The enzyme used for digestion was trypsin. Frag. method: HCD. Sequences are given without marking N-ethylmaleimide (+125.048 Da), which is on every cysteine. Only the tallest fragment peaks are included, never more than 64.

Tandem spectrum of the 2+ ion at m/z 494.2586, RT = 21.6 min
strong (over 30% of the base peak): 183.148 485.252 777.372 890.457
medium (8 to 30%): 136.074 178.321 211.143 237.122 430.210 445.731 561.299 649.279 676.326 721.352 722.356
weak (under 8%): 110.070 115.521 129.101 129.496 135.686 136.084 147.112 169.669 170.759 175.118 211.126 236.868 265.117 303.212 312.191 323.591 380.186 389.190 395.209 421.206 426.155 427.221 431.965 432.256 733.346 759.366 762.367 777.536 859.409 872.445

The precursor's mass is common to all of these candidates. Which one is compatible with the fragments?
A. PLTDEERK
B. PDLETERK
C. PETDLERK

Select A (PLTDEERK).

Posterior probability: 0.99
Annotation: y6 (777.372), a2 (183.148), precursor-H2O(2+) (485.252), y7 (890.457), b2 (211.143), y5 (676.326), y4 (561.299), y7(2+) (445.731), y3 (432.256), y7-H2O (872.445), y6(2+) (389.190), b7(2+) (421.206), b4 (427.221), y2 (303.212), y1-H2O (129.101), b3 (312.191), y1 (147.112), y6-H2O (759.366), y6-H2O(2+) (380.186)